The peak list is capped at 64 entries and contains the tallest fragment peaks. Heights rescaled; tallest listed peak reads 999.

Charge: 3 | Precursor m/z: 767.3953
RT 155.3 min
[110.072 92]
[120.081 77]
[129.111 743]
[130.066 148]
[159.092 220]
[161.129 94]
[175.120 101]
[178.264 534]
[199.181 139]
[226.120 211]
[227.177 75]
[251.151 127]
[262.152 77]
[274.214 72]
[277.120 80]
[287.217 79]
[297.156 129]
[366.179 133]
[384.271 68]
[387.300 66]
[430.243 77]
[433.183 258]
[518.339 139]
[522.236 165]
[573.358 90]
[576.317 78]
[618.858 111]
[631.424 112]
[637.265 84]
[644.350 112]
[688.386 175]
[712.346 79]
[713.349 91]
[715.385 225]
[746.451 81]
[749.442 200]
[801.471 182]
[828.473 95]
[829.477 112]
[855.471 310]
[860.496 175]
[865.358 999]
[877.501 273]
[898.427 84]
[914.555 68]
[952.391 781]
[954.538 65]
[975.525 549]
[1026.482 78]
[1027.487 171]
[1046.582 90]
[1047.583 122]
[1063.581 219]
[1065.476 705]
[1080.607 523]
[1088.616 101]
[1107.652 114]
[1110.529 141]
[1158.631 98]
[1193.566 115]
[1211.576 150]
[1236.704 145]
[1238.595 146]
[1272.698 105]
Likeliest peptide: ADHFQLWQPQAFLAAQAQAR picked at isotope +3 90%
PTMs: none | Calculated mass: 2296.1501 Da | Bonds covered: 8 of 19 | Protein: Transcriptional regulator MraZ (mraZ, Q2K6B2) | Observed mass: 2299.164 Da (M+3 peak) | Residues whose order the peaks leave open: A1-L6, P9-Q10, A11-F12, A15-A19
Marked peaks: 110.072 immonium H | 120.081 immonium F | 159.092 immonium W | 175.120 y1 | 644.350 y6 | 712.346 b6 | 713.349 b6 isotope | 715.385 y7 | 828.473 y8 | 829.477 y8 isotope | 898.427 b7 | 1026.482 b8 | 1027.487 b8 isotope | 1046.582 y10 | 1047.583 y10 isotope

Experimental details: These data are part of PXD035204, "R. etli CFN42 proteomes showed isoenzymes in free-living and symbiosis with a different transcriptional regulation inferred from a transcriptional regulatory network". This sample is of Rhizobium etli CFN 42 origin. Experimental condition: strain: CFN42; material: bacteroids from root nodules; setting: symbiosis with Phaseolus vulgaris; time: 18 days post-inoculation. Digestion: trypsin. Measured on LTQ (HCD).